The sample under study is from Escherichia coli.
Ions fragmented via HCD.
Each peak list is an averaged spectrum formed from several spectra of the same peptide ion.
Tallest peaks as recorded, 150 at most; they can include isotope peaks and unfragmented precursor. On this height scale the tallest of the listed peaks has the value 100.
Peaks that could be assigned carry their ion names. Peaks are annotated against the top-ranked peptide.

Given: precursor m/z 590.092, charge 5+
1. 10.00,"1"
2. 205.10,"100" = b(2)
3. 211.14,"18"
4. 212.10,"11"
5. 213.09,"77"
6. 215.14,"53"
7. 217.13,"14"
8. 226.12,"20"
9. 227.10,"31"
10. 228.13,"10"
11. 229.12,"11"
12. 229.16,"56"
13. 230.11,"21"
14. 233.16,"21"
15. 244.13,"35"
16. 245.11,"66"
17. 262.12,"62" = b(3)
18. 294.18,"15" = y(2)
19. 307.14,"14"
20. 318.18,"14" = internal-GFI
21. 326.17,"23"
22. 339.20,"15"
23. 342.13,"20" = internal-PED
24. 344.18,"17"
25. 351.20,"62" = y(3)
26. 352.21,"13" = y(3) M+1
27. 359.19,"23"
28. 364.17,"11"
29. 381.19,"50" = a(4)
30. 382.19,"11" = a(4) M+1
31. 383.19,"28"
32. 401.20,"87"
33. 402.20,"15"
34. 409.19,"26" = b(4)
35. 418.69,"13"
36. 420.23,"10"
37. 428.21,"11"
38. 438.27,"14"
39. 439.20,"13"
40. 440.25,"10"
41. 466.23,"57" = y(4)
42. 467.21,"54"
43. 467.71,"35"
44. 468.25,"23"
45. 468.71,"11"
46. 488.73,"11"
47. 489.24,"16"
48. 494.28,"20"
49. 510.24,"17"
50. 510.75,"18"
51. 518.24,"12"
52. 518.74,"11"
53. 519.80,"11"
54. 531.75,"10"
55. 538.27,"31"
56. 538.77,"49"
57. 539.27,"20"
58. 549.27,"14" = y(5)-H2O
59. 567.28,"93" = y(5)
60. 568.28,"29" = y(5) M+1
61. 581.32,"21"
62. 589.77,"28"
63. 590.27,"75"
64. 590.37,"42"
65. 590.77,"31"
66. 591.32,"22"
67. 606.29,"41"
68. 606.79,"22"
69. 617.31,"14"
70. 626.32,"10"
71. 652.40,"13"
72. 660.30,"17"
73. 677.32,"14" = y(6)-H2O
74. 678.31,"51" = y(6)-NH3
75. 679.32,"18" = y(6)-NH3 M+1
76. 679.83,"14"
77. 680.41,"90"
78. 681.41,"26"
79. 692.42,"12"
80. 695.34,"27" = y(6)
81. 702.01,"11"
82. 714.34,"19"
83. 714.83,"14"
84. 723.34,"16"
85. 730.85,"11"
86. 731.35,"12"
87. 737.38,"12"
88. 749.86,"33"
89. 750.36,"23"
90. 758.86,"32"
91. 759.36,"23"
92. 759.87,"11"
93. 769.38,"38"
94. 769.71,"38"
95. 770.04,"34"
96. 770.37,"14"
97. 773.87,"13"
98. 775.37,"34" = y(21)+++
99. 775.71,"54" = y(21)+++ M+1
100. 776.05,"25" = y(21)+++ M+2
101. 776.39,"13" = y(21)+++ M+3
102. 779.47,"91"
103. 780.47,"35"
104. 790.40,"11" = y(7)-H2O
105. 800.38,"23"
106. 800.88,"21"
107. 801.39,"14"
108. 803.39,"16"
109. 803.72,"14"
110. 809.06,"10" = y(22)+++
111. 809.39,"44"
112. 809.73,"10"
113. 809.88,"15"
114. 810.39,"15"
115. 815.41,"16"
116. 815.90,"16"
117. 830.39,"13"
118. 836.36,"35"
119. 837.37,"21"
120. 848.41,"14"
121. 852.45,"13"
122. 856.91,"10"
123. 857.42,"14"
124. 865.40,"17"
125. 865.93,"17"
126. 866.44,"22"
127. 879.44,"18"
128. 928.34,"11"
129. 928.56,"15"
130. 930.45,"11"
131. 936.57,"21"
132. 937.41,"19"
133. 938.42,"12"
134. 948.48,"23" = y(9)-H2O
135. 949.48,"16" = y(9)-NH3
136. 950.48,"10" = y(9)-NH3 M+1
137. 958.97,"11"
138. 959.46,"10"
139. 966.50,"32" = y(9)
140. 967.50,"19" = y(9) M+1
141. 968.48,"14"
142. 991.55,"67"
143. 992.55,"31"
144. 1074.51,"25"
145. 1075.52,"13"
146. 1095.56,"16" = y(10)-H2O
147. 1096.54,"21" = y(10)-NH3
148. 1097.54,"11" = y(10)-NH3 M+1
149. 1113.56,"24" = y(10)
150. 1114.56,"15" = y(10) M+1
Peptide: GFGFITPEDGSKDVFVHFSAIQTN[Deamidated]GFK
Posterior probability: 90%
Monoisotopic mass: 2945.4236 Da; Explained intensity: 27%; Source protein: Cold shock-like protein CspE (cspE, P0A972); Protein positions: 16-42